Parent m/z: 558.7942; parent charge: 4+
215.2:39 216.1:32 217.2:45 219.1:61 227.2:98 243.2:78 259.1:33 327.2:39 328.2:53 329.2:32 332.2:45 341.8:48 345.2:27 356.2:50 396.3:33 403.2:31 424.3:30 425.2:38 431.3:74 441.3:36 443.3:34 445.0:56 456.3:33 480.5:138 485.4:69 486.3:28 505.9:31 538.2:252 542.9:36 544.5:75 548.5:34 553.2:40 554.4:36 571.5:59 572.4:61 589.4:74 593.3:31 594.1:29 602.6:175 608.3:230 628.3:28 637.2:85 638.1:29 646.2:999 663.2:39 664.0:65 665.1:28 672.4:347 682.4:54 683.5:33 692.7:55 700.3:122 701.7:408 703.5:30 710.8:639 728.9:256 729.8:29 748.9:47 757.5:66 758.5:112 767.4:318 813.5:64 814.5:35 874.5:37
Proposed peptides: {"LLEESQLESEDAMNVLRKK": "99%"}
Mods: none
Molecular formula: C94H162N26O34S
Theoretical neutral mass: 2231.1467 Da
Precursor error: +0.4 ppm
Share of listed intensity explained: 58%
Cleavages seen: 12 of 18
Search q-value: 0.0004
Measured neutral mass: 2231.148 Da
Residues the ladder does not order: A12-M13, N14-V15, L16-K19
Fragment matches: y11 2+ = 646.2, y12 2+ = 710.8, a6 or b12 2+ = 672.4, y13 2+ = 767.4, y9 2+ = 538.2, y10 2+ = 602.6, y8 2+ = 480.5, b6 = 700.3, b2 = 227.2, b11 2+ or y11-H2O 2+ = 637.2, y4 = 544.5, b4 = 485.4, y6 = 757.5, b7 = 813.5, b5 = 572.4, b6-H2O = 682.4, b3 = 356.2, y15 2+ = 874.5, b7 M+1 = 814.5, b4 M+1 = 486.3

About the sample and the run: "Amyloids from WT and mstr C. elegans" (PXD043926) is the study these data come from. Organism: Caenorhabditis elegans. Young adult worms homogenized in NP-40 lysis buffer, Benzonase-treated; insoluble pellet washed, amyloids recovered in water washes and salted out with 200 mM NaCl; trypsin and chymotrypsin digestion; Orbitrap Fusion Lumos LC-MS/MS. Sample details: strain: N2; genotype: wild type; material: whole worms; time: young adult; extract: amyloid enrichment (water-recovered, NaCl-precipitated insoluble fraction). enzyme=trypsin. Instrument: Orbitrap Fusion Lumos; fragmentation: HCD. Expect fragment mass errors of up to 0.5 m/z.